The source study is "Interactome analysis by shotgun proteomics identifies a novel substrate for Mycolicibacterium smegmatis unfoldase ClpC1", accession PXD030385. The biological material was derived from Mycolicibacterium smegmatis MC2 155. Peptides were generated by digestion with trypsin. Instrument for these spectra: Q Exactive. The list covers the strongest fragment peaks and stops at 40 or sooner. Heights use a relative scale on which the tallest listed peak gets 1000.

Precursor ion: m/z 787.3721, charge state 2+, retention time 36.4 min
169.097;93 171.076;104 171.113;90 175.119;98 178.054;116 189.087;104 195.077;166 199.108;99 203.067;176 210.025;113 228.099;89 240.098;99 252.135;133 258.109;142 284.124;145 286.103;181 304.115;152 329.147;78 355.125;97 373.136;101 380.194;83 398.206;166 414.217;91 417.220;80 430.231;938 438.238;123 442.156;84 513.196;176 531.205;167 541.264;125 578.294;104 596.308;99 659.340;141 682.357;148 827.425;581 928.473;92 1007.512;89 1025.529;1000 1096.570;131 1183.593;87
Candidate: SDTSSAPTPATQPGEK
Confidence: almost certain
Chemical formula: C64H104N18O28; Calculated monoisotopic mass: 1572.7267 Da; Precursor error: +1.8 ppm; Bonds covered: 9 of 15; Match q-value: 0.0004; Precursor neutral mass: 1572.730 Da
Identified fragments:
169.097;93(internal AP) 171.076;104(internal TS-H2O) 171.113;90(internal PT-CO) 175.119;98(n/a) 178.054;116(n/a) 189.087;104(internal TS) 195.077;166(n/a) 199.108;99(internal PT) 203.067;176(b2) 210.025;113(n/a) 228.099;89(n/a) 240.098;99(n/a) 252.135;133(n/a) 258.109;142(n/a) 284.124;145(internal PGE) 286.103;181(b3-H2O) 304.115;152(b3) 329.147;78(n/a) 355.125;97(n/a) 373.136;101(b4-H2O) 380.194;83(n/a) 398.206;166(internal PATQ) 414.217;91(y8++) 417.220;80(n/a) 430.231;938(y4) 438.238;123(n/a) 442.156;84(n/a) 513.196;176(n/a) 531.205;167(b6-H2O) 541.264;125(y5-NH3) 578.294;104(n/a) 596.308;99(internal PTPATQ) 659.340;141(y6) 682.357;148(n/a) 827.425;581(y8) 928.473;92(y9) 1007.512;89(y10-H2O) 1025.529;1000(y10) 1096.570;131(y11) 1183.593;87(y12)